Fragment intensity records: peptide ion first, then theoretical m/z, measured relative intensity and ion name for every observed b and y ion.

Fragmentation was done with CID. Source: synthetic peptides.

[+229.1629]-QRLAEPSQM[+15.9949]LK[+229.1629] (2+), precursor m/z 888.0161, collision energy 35
376.276 333 y1
489.360 166 y2
698.451 83 b4
700.382 83 b10(2+)
827.494 999 b5
851.486 166 y5
948.539 500 y6
1399.756 166 b10

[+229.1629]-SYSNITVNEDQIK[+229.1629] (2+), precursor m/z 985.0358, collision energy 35
317.202 90 b1
376.276 509 y1
480.266 150 b2
488.269 10 y6(2+)
489.360 150 y2
567.298 130 b3
617.418 999 y3
681.341 599 b4
732.445 300 y4
794.425 669 b5
861.488 130 y5
895.472 470 b6
975.531 410 y6
994.541 180 b7
1074.599 270 y7
1108.584 140 b8
1175.647 769 y8
1237.626 190 b9
1288.731 170 y9
1352.653 959 b10
1402.774 130 y10
1480.712 170 b11
1489.806 210 y11
1593.796 280 b12
1652.869 100 y12

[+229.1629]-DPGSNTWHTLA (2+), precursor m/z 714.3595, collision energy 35
441.246 110 y4
442.250 40 b2
493.738 10 y9(2+)
499.271 20 b3
542.265 20 y10(2+)
562.770 440 b8(2+)
586.303 50 b4
613.294 999 b9(2+)
627.325 50 y5
669.836 350 b10(2+)
700.346 50 b5
728.373 20 y6
801.394 270 b6
842.416 20 y7
929.448 10 y8
986.469 40 y9
987.473 819 b7
1083.522 380 y10
1124.532 70 b8

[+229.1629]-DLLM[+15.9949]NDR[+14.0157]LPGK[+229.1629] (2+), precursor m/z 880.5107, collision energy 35
345.197 140 b1
376.276 60 y1
407.279 110 y5(2+)
433.297 20 y2
458.281 80 b2
530.350 280 y3
559.297 20 b7(2+)
571.365 120 b3
615.839 20 b8(2+)
643.434 110 y4
651.874 20 y9(2+)
664.366 20 b9(2+)
692.876 40 b10(2+)
708.416 999 y10(2+)
718.401 30 b4
813.551 819 y5
832.444 90 b5
928.578 40 y6
947.471 460 b6
1042.621 50 y7
1117.587 50 b7
1189.656 30 y8
1230.671 110 b8
1302.740 10 y9
1327.724 10 b9
1384.746 20 b10
1415.824 60 y10

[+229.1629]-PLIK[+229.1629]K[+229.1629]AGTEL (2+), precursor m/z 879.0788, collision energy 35
440.307 210 b2
553.391 180 b3
602.887 50 y7(2+)
634.457 420 b5(2+)
659.429 70 y8(2+)
669.976 460 b6(2+)
698.486 390 b7(2+)
715.971 30 y9(2+)
749.010 490 b8(2+)
813.531 999 b9(2+)
847.509 340 y6
910.649 210 b4
1204.767 340 y7
1267.907 30 b5
1317.851 160 y8
1338.944 10 b6
1430.935 40 y9

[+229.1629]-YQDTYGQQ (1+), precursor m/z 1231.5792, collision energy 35
393.234 60 b1
521.292 140 b2
636.319 759 b3
737.367 290 b4
839.353 30 y7
900.430 490 b5
957.452 290 b6
1085.510 999 b7

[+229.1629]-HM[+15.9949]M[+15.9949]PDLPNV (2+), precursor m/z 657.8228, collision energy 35
232.129 20 y2
329.182 500 y3
367.229 30 b1
437.193 130 b5(2+)
442.266 130 y4
493.735 180 b6(2+)
514.265 40 b2
542.262 80 b7(2+)
557.293 20 y5
599.283 629 b8(2+)
661.300 50 b3
801.381 10 y7
873.380 190 b5
948.417 20 y8
986.464 999 b6

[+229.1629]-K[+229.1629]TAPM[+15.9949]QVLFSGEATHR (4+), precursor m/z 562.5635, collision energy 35
175.119 102 y1
294.218 51 b1(2+)
312.178 26 y2
335.667 205 y6(2+)
344.742 51 b2(2+)
372.865 51 y10(3+)
379.183 205 y7(2+)
380.260 256 b3(2+)
413.226 102 y3
415.551 51 y11(3+)
428.786 77 b4(2+)
452.717 205 y8(2+)
464.563 26 y12(3+)
484.263 179 y4
496.914 51 y13(3+)
502.304 435 b5(2+)
509.259 179 y9(2+)
520.593 128 y14(3+)
554.275 205 y15(3+)
566.333 435 b6(2+)
587.428 51 b1
613.305 102 y5
615.868 999 b7(2+)
622.823 26 y11(2+)
670.327 359 y6
672.410 922 b8(2+)
688.476 154 b2
691.712 102 b15(3+)
696.340 102 y12(2+)
744.867 77 y13(2+)
745.944 230 b9(2+)
757.359 461 y7
759.513 77 b3
780.385 51 y14(2+)
789.460 77 b10(2+)
817.971 26 b11(2+)
882.492 51 b12(2+)
904.427 410 y8
918.010 26 b13(2+)
968.534 26 b14(2+)
1017.511 154 y9

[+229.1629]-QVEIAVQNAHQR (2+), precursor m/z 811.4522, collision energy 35
303.178 70 y2
358.229 559 b1
377.191 10 y6(2+)
440.236 120 y3
457.297 390 b2
511.274 140 y4
518.786 20 y9(2+)
586.340 999 b3
625.316 220 y5
632.841 30 y11(2+)
660.367 170 b10(2+)
699.424 599 b4
724.396 290 b11(2+)
753.375 440 y6
770.461 649 b5
852.443 430 y7
869.529 440 b6
923.481 739 y8
997.588 180 b7
1036.565 639 y9
1111.631 160 b8
1165.607 719 y10
1182.668 280 b9
1264.676 759 y11
1319.727 110 b10
1447.786 230 b11